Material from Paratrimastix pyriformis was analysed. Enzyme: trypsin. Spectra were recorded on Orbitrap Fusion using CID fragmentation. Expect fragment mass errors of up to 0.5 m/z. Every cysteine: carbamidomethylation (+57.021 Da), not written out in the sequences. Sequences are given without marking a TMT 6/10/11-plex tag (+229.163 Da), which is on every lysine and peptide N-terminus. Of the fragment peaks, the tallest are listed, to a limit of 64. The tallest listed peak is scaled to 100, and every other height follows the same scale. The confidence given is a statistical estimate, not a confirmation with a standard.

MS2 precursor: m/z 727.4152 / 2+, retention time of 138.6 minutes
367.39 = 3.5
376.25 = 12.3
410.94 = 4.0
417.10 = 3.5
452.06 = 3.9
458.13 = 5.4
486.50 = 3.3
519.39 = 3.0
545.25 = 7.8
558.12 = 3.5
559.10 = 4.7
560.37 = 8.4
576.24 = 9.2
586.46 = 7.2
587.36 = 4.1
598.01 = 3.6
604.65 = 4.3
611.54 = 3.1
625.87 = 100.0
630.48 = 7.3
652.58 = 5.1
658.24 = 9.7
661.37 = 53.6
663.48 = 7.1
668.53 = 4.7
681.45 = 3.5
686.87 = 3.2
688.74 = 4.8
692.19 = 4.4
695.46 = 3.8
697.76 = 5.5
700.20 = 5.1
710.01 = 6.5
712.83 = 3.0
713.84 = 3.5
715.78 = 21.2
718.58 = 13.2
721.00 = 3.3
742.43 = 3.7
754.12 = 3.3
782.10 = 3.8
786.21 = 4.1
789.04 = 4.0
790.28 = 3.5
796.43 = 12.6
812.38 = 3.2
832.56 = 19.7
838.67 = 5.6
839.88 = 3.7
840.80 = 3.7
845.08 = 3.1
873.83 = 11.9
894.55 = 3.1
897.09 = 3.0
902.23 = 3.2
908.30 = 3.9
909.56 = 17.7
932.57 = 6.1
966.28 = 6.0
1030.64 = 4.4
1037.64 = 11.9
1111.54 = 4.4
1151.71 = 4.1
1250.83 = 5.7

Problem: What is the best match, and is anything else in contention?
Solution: IDPLQLGANVAN
Confidence in the match: almost certain

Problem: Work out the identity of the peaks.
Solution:
  417.10 y4
  545.25 y6
  658.24 y7
  1111.54 y11
  458.13 b2
  668.53 b4
  796.43 b5
  909.56 b6
  1037.64 b8
  1151.71 b9
  1250.83 b10
  718.58 precursor-H2O²⁺

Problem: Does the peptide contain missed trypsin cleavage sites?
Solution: None were missed.

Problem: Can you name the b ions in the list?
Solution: b2, b4, b5, b6, b8, b9 and b10.

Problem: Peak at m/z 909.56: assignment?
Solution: m/z 909.56 is identified as b6, representing the first 6 residues (IDPLQL), charge 1+.

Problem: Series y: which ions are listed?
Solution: y4, y6, y7 and y11.